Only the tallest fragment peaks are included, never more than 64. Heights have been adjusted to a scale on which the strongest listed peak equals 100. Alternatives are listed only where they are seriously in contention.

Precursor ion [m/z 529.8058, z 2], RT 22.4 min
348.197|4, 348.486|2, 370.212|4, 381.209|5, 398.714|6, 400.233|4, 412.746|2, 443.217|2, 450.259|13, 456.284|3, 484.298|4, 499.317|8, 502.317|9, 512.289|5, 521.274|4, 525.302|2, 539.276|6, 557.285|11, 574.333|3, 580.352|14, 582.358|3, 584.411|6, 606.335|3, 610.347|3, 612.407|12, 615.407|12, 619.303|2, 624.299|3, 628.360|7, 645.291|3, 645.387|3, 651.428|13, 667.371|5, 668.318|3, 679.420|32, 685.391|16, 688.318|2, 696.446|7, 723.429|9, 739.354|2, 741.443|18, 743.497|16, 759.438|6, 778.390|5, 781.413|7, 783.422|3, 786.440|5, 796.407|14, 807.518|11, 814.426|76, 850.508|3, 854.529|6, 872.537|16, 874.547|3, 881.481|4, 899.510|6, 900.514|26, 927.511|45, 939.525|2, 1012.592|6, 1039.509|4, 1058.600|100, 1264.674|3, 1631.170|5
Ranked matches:
1. GEEKLKEIL (prob. 0.99)
Modified residues: none; Calculated monoisotopic mass: 1057.6019 Da; Mass error: -4.6 ppm; Cleavages seen: 7 of 8; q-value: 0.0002; Neutral mass: 1057.597 Da
Ions assigned:
348.197|4 [unassigned], 348.486|2 [unassigned], 370.212|4 [unassigned], 381.209|5 [unassigned], 398.714|6 [b7-H2O++], 400.233|4 [unassigned], 412.746|2 [unassigned], 443.217|2 [unassigned], 450.259|13 [unassigned], 456.284|3 [unassigned], 484.298|4 [y4-H2O+], 499.317|8 [internal-EKLK], 502.317|9 [y4+], 512.289|5 [unassigned], 521.274|4 [unassigned], 525.302|2 [unassigned], 539.276|6 [b5-H2O+], 557.285|11 [b5+], 574.333|3 [unassigned], 580.352|14 [unassigned], 582.358|3 [unassigned], 584.411|6 [unassigned], 606.335|3 [unassigned], 610.347|3 [unassigned], 612.407|12 [unassigned], 615.407|12 [y5+], 619.303|2 [unassigned], 624.299|3 [unassigned], 628.360|7 [unassigned], 645.291|3 [unassigned], 645.387|3 [unassigned], 651.428|13 [unassigned], 667.371|5 [b6-H2O+], 668.318|3 [unassigned], 679.420|32 [unassigned], 685.391|16 [b6+], 688.318|2 [unassigned], 696.446|7 [unassigned], 723.429|9 [unassigned], 739.354|2 [unassigned], 741.443|18 [unassigned], 743.497|16 [y6+], 759.438|6 [unassigned], 778.390|5 [unassigned], 781.413|7 [unassigned], 783.422|3 [unassigned], 786.440|5 [a7+], 796.407|14 [b7-H2O+], 807.518|11 [unassigned], 814.426|76 [b7+], 850.508|3 [unassigned], 854.529|6 [y7-H2O+], 872.537|16 [y7+], 874.547|3 [unassigned], 881.481|4 [unassigned], 899.510|6 [a8+], 900.514|26 [unassigned], 927.511|45 [b8+], 939.525|2 [unassigned], 1012.592|6 [unassigned], 1039.509|4 [unassigned], 1058.600|100 [p+], 1264.674|3 [unassigned], 1631.170|5 [unassigned]

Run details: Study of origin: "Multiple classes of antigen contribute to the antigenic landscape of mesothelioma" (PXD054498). The sample was sourced from Homo sapiens. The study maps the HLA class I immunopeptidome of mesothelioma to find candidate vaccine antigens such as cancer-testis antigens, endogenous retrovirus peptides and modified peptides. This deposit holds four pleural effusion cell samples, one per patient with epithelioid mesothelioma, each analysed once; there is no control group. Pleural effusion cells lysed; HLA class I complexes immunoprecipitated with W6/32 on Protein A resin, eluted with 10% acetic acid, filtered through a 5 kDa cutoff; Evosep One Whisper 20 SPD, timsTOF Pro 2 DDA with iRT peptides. No enzymatic digestion preceded the measurement of these peptides. Which instrument? Bruker Daltonics timsTOF series.